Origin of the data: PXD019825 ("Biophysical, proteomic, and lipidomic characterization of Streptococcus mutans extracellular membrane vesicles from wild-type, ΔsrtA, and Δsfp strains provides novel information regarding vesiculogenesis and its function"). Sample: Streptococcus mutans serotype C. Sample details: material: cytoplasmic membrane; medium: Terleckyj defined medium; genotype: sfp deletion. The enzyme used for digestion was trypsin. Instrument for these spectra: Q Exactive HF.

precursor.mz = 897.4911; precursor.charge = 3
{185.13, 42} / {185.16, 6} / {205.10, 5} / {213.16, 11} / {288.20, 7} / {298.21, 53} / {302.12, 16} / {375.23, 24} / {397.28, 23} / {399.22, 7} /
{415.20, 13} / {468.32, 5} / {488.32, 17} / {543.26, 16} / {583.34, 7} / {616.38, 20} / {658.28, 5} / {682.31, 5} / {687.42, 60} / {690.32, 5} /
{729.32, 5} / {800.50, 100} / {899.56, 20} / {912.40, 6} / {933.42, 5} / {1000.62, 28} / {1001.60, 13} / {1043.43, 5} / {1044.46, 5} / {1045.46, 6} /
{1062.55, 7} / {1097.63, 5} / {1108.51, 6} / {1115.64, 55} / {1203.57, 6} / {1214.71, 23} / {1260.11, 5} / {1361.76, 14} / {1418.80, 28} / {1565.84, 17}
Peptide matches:
1. AIIVADPGM(ox)LQFGFVDTVLAQLSLR, 99%
Bonds covered: 16 of 24; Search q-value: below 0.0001; Protein: Aldehyde-alcohol dehydrogenase (adhE, A0AAX1K2M4); Organism: Streptococcus mutans; Neutral mass: 2689.451 Da; Order not fixed by the main ion series: A1-I2, P7-F12, G13-F14, L24-R25
What each peak is:
- y2 +LR, 288.20
- y3 +S, 375.23
- y4 +L, 488.32
- y5 +Q, 616.38
- y6 +A, 687.42
- y7 +L, 800.50
- y8 +V, 899.56
- y9 +T, 1000.62
- y10 +D, 1115.64
- y11 +V, 1214.71
- y13 +GF, 1418.80
- b2 +AI, 185.13
- b3 +I, 298.21
- b4 +V, 397.28
- b5 +A, 468.32
- b6 +D, 583.34
- y10-H2O, 1097.63
- int. IV-CO, 185.16
- int. FG, 205.10
- int. IV, 213.16
- int. PGM(ox), 302.12
- int. IVAD, 399.22
- int. PGM(ox)L, 415.20
- int. PGM(ox)LQ, 543.26
- int. PGM(ox)LQF, 690.32